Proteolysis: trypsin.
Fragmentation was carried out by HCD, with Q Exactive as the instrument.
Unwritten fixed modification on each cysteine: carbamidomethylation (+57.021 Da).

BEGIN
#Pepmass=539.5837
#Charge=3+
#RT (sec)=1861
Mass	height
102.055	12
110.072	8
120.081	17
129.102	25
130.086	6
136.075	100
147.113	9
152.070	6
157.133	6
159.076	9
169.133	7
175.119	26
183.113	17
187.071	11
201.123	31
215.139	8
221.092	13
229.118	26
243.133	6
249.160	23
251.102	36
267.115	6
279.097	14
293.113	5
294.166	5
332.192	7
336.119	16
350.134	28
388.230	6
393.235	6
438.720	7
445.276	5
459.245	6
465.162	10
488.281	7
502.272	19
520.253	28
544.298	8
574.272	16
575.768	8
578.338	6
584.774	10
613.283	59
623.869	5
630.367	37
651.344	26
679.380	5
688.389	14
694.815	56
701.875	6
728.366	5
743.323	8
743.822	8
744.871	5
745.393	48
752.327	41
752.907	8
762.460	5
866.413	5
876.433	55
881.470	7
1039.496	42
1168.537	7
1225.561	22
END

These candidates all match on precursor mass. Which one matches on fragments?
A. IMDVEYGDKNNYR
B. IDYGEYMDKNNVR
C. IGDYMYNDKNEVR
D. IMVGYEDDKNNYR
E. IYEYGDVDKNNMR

Answer: B

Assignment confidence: very high, 99%
Peak labels:
- y(1), 175.119
- y(3), 388.230
- y(4), 502.272
- y(5), 630.367
- y(6), 745.393
- y(7), 876.433
- y(7)++, 438.720
- y(8), 1039.496
- y(8)++, 520.253
- y(9), 1168.537
- y(9)++, 584.774
- y(10), 1225.561
- y(10)++, 613.283
- y(11)++, 694.815
- y(12)++, 752.327
- b(2), 229.118
- y(6)-NH3, 728.366
- y(9)-H2O++, 575.768
- y(12)-H2O++, 743.323
- y(12)-NH3++, 743.822
- a(2), 201.123
- internal GE-CO, 159.076
- internal GE, 187.071
- internal YG, 221.092
- internal DY-CO, 251.102
- internal DY, 279.097
- internal EY, 293.113
- internal DYG, 336.119
- internal YGE, 350.134
- internal DYGE, 465.162
- E immonium, 102.055
- Y immonium, 136.075